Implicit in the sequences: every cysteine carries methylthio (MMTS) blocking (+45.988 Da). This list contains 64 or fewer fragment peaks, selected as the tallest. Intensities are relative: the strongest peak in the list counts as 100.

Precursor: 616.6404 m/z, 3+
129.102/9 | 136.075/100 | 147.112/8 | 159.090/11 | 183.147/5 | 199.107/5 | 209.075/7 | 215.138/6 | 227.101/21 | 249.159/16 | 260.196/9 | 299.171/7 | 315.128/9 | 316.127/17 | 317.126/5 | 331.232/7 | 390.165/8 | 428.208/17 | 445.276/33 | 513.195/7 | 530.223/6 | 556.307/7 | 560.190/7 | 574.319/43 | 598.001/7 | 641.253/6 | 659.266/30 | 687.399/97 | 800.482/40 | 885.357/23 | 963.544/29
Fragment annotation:
  147.112 y1 +K
  260.196 y2 +L
  331.232 y3 +A
  445.276 y4 +N
  574.319 y5 +E
  687.399 y6 +L
  800.482 y7 +I
  963.544 y8 +Y
  316.127 b2 +WE
  530.223 b4 +VD
  659.266 b5 +E
  885.357 b7 +PE
  129.102 y1-H2O
  556.307 y5-H2O
  641.253 b5-H2O
  199.107 internal EP-CO
  227.101 internal EP
  299.171 internal NAL
  315.128 internal ENA
  390.165 internal PEY
  136.075 immonium Y
  159.090 immonium W
Possible peptides:
  WEVDEPEYILENALK, probability 0.99
Chemical formula: C85H126N18O28
Calculated mass: 1846.8989 Da
Precursor mass error: +0.3 ppm
Share of listed intensity explained: 87%
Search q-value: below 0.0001
Taxon: Saccharomyces cerevisiae
Precursor neutral mass: 1846.899 Da
Stretches of unproven order: W1-E2, V3-D4, P6-E7

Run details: Sample source (organism): Saccharomyces cerevisiae. The study tests an affinity resin built from a high-affinity ubiquitin-binding domain (OtUBD) for enriching ubiquitylated proteins from budding yeast lysates. One experiment compares OtUBD resin with a control resin under native and denaturing lysis. A second compares OtUBD-enriched ubiquitylomes of wild-type yeast with E3 ligase deletion strains (bre1Δ, pib1Δ) by label-free quantitation. The sample: material: whole cell lysate, affinity pulldown eluate; medium: YPD; time: mid-exponential phase. Protease for the digest: trypsin. Mass spectrometer used: Q Exactive.